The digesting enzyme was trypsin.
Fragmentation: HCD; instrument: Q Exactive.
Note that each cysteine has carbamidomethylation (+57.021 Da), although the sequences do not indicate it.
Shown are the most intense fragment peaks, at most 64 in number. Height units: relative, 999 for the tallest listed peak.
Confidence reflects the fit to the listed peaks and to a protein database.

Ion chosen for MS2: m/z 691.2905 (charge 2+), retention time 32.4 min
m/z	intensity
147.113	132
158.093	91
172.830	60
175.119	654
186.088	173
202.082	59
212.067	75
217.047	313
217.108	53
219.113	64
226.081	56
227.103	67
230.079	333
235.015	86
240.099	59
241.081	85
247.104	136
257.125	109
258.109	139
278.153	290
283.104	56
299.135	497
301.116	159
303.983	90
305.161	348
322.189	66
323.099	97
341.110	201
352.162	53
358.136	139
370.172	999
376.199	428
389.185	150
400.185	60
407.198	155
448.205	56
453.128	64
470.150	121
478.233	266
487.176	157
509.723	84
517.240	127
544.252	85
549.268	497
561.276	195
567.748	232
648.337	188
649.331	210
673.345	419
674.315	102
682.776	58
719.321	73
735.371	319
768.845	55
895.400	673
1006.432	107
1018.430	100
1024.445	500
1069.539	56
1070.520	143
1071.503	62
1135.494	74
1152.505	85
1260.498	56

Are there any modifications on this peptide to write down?
No, none.

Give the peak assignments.
147.113 y1, 278.153 y2, 407.198 y3, 478.233 y4, 549.268 y5, 648.337 y6, 735.371 y7, 895.400 y8, 448.205 y8 2+, 1024.445 y9, 1152.505 y10, 230.079 b2, 358.136 b3, 487.176 b4, 389.185 y3-H2O, 1006.432 y9-H2O, 567.748 y10-H2O 2+, 212.067 b2-H2O, 341.110 b3-NH3, 470.150 b4-NH3, 202.082 a2, 682.776 precursor-NH3 2+, 240.099 QE-H2O internal, 258.109 QE internal

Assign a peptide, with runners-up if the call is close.
DNQECSVAAEMK (99%)

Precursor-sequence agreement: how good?
The theoretical m/z is 691.2898, which gives an error of +1.1 ppm.

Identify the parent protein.
Fetal and adult testis-expressed transcript protein homolog (FATE1, Q95LA0), residues 28 to 39.

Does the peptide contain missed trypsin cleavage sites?
There are none.

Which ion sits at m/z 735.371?
For m/z 735.371, the assignment is y7: the last 7 residues (SVAAEMK), charge 1+.